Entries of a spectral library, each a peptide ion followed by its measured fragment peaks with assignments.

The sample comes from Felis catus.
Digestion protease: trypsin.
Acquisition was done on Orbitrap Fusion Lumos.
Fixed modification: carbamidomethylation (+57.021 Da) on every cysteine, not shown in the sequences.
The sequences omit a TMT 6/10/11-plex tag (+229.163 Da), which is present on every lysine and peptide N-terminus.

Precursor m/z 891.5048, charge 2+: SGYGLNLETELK
173.149, 380
176.159, 397
188.159, 445
230.157, 464
230.169, 5976 (whole tag)
248.179, 440
317.201, 458 (b1)
330.233, 1026
358.228, 3161
359.210, 308
374.222, 820 (b2)
376.275, 3650 (y1)
414.198, 515
443.315, 420
471.312, 1291
489.358, 1009 (y2)
509.290, 572 (a3)
528.337, 383
532.362, 394
537.285, 362 (b3)
543.243, 327
594.307, 919 (b4)
629.377, 535
657.375, 978
685.439, 323
686.438, 9999
707.388, 628 (b5)
719.447, 1023 (y4)
724.422, 344
743.419, 419
771.417, 2641
785.507, 1888
812.471, 743
821.431, 1186 (b6)
837.937, 416
844.016, 315
848.489, 1009 (y5)
856.506, 861
883.022, 1048
884.501, 4160
898.589, 888
934.519, 900 (b7)
943.554, 306 (y6-H2O)
961.574, 771 (y6)
997.585, 4074
1063.558, 1119 (b8)
1068.660, 388
1075.614, 831 (y7)
1096.653, 3650
1125.719, 455
1164.597, 375 (b9)
1245.722, 330 (y9)
1293.644, 1058 (b10)
1406.717, 466
1424.855, 393
1441.237, 345
1465.791, 425 (y11)
1552.846, 414
1608.855, 390
1623.871, 537
1624.879, 1517
1625.940, 354
1626.901, 506
1654.280, 319
Reliability: high, 99%

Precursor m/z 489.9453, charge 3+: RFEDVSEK
102.055, 678 (Imm-E)
110.071, 8735
120.080, 730 (Imm-F)
136.075, 522
158.092, 797
175.118, 3714
178.237, 1267
230.170, 7038 (whole tag)
248.180, 2997
258.098, 636
271.176, 707
275.124, 528
288.202, 633
317.697, 828
331.694, 1077 (b3++)
353.215, 1704
361.210, 575
376.275, 6631 (y1)
389.208, 7565 (b4++)
402.254, 878
419.995, 680
433.296, 544
447.313, 517
457.777, 708
457.804, 913
458.305, 1038
468.297, 513
473.328, 9999
498.281, 595
501.323, 1569
503.284, 753
505.318, 1798 (y2)
513.332, 509
516.313, 714 (b2-NH3)
517.318, 1190
549.290, 620
555.785, 1523
561.288, 619
564.841, 540
592.349, 2601 (y3)
610.387, 691
615.365, 5181
618.356, 600
620.327, 1507
630.403, 902
645.356, 531 (b3-NH3)
647.336, 513
655.351, 1040
655.851, 2706
657.447, 508
691.360, 2019
691.419, 2211 (y4)
698.423, 738
728.450, 1938
749.394, 572
749.476, 559
760.382, 1873 (b4-NH3)
777.406, 1016 (b4)
804.439, 763
820.427, 878
821.429, 1279
823.441, 1846
829.495, 835
857.491, 3156
Reliability: high, 99%

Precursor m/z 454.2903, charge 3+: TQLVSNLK
101.071, 234 (Imm-Q)
102.055, 909
157.060, 184
173.128, 278
173.149, 192
202.082, 547 (int SN)
212.102, 190
216.144, 315
230.141, 194
230.169, 3369 (whole tag)
240.097, 372
243.665, 513
244.157, 487
248.180, 193
270.144, 217
299.199, 281
299.673, 529
301.243, 594
329.238, 2076
331.217, 777 (b1)
331.254, 228
348.243, 515
359.249, 224 (y1-NH3)
375.272, 254
376.275, 9999 (y1)
386.259, 198
400.274, 281
406.708, 223
414.327, 265
431.280, 626 (a2)
441.265, 465 (b2-H2O)
442.322, 1421
448.909, 219
459.275, 7021 (b2)
486.322, 323
487.307, 2339
489.359, 1817 (y2)
499.343, 438
501.359, 227
504.333, 3742
511.343, 1241
529.353, 2336
544.364, 1670 (a3)
570.380, 303
572.359, 5947 (b3)
580.365, 421
586.375, 793 (y3-NH3)
588.390, 1348
598.375, 4023
603.401, 946 (y3)
615.366, 1487
616.385, 5966
633.375, 2820
655.398, 230
671.427, 837 (b4)
673.407, 1356 (y4-NH3)
690.433, 2365 (y4)
701.475, 517
711.458, 652
729.469, 1106
740.448, 425 (b5-H2O)
758.460, 458 (b5)
858.509, 365
872.501, 419 (b6)
Reliability: high, 99%

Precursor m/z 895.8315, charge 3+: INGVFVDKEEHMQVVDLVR
101.071, 1349 (Imm-Q)
110.071, 1336 (Imm-H)
120.080, 3025 (Imm-F)
175.118, 5277 (y1)
178.237, 4068
198.087, 1044
223.107, 1207
230.170, 9999 (whole tag)
248.180, 2326
295.143, 1108
315.259, 2268 (a1)
329.237, 1020
343.253, 2619 (b1)
361.137, 1025
376.275, 2658
380.142, 1327
381.502, 1140
387.271, 7752 (y3)
431.089, 1135
443.830, 1024
457.297, 1576 (b2)
473.778, 1011
481.802, 1121
505.273, 2919
514.318, 1621 (b3)
583.835, 2354
602.297, 1162
613.386, 2781 (b4)
617.264, 1254
628.342, 1154
662.684, 1247
695.708, 1205
716.794, 1080
716.929, 1560
717.391, 1352
730.929, 1587 (b9++)
760.455, 1817 (b5)
767.078, 2885
790.101, 1155
795.448, 3227 (b10++)
830.952, 1283
838.911, 2156
843.460, 1313
856.470, 9113 (y12++)
863.980, 5066 (b11++)
889.826, 2658 (parent-H2O+++)
950.435, 1362
959.533, 2207 (y8)
963.518, 1530 (y14++)
974.549, 4537 (b7)
993.523, 1745 (b13++)
1037.055, 2222 (y15++)
1043.064, 2453 (b14++)
1096.588, 2559 (y9)
1150.108, 6110 (b16++)
1163.602, 1874 (y18-NH3++)
1172.117, 2120 (y18++)
1173.973, 1216
1225.621, 1566
1255.670, 1201
1256.673, 1266
1264.173, 3698
1265.682, 3681
1794.198, 1331
Reliability: high, 99%

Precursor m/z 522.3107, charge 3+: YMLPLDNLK
102.054, 1183
110.071, 503
120.080, 2776
136.075, 1174 (Imm-Y)
175.118, 1505
183.148, 967 (int LP-CO)
197.127, 566
198.086, 537
211.144, 442 (int LP)
227.066, 534
230.077, 412 (int DN)
230.169, 2575 (whole tag)
246.155, 448
251.102, 463
315.259, 411
326.170, 1389 (int PLD)
343.253, 770
359.212, 953
359.239, 1338
365.238, 542 (a1)
375.271, 420
376.275, 6879 (y1)
393.233, 2361 (b1)
407.236, 638
430.285, 654
442.322, 441
489.359, 2239 (y2)
494.280, 1589
496.280, 477 (a2)
504.333, 464
505.317, 649
506.309, 2553
509.310, 576
524.273, 5185 (b2)
531.332, 649
559.328, 4685
577.346, 2182
586.377, 507 (y3-NH3)
603.401, 1351 (y3)
609.362, 1066 (a3)
616.386, 1236
636.356, 396
637.357, 9999 (b3)
648.382, 1294
672.412, 2495
672.865, 524
677.402, 488
678.405, 492
683.388, 428
701.403, 1930 (y4-NH3)
718.429, 1749 (y4)
744.446, 538
763.409, 1571
801.454, 867
813.465, 1594
814.482, 678 (y5-NH3)
831.401, 435
831.481, 1035
842.454, 413
847.494, 488 (b5)
892.454, 501
916.480, 1389
962.522, 1090 (b6)
1076.564, 619 (b7)
Reliability: high, 99%

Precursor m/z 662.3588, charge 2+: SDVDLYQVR
101.071, 1856 (Imm-Q)
120.080, 1106
136.075, 3155 (Imm-Y)
158.092, 1124 (y1-NH3)
159.091, 2215
175.118, 2809 (y1)
178.236, 2935
226.118, 4576
230.169, 9999 (whole tag)
248.179, 1554
292.128, 827
321.175, 2161
325.186, 1283
343.255, 905
345.197, 1166
356.693, 1627
376.275, 8516
416.233, 3782
423.196, 1045
432.228, 3453 (b2)
463.306, 1801
489.358, 5172
503.303, 1245 (a3)
533.275, 1146
534.344, 1913
559.257, 949
565.307, 1322 (y4)
600.391, 1706
617.416, 1923
619.766, 1005
621.376, 2778
629.890, 1014
630.295, 991
630.390, 6164
635.325, 1382
641.345, 2692
646.323, 8277 (b4)
648.302, 4757
652.289, 1814
678.391, 7209 (y5)
684.388, 1065
692.413, 4203
712.381, 2504
759.406, 6135 (b5)
776.361, 2758
783.419, 1288
791.480, 1764
803.493, 1283
845.378, 1097
852.440, 3905
863.398, 1056
870.450, 4004
892.484, 2503 (y7)
908.523, 1480
922.468, 3552 (b6)
951.505, 2020
969.520, 1885
1007.513, 1060 (y8)
1016.592, 2608
1050.528, 3470 (b7)
1094.544, 1339
1165.579, 1678
1166.590, 3505
1168.599, 3365
Reliability: high, 99%